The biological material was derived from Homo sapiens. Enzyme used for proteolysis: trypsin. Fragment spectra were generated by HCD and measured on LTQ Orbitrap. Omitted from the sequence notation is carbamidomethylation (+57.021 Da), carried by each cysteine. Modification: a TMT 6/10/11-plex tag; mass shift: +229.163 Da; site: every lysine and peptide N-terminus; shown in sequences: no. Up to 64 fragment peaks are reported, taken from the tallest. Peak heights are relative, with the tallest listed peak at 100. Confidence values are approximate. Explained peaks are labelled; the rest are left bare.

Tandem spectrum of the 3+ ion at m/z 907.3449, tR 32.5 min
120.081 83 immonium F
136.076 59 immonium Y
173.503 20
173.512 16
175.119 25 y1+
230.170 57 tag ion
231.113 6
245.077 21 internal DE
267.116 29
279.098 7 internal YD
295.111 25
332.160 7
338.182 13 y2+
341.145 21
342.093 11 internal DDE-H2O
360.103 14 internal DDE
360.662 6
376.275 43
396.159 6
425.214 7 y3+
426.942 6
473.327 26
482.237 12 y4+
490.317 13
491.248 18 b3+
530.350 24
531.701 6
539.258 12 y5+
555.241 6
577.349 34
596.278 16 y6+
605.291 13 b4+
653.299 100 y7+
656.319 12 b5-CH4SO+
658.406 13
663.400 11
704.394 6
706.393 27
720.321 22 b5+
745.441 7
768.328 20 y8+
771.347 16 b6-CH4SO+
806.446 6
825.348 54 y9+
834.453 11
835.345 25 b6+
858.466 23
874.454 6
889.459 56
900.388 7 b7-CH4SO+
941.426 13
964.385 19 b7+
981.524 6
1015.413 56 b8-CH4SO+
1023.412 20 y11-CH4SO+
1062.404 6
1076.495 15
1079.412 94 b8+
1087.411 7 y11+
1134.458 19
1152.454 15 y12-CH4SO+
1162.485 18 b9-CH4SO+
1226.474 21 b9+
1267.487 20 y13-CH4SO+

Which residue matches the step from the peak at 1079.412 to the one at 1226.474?
Measured gap 147.062 versus residue mass 147.068: a match to phenylalanine (F).

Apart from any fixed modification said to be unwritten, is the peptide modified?
Yes, oxidation on M3 and oxidation on M14.

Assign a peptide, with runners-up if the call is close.
GGM[Oxidation]NDDEDFYDEDM[Oxidation]GDGGGGSYR
Confidence in the match: very high

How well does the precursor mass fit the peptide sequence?
The mass error is +0.1 ppm, as the calculated m/z is 907.3448.

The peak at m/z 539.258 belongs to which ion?
Assignment for m/z 539.258: y5+, i.e. the last 5 residues (GGSYR), charge 1+.

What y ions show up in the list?
y1, y2, y3, y4, y5, y6, y7, y8, y9 and y11.

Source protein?
Zinc finger CCCH domain-containing protein 4 (ZC3H4, Q9UPT8), residues 355 to 377.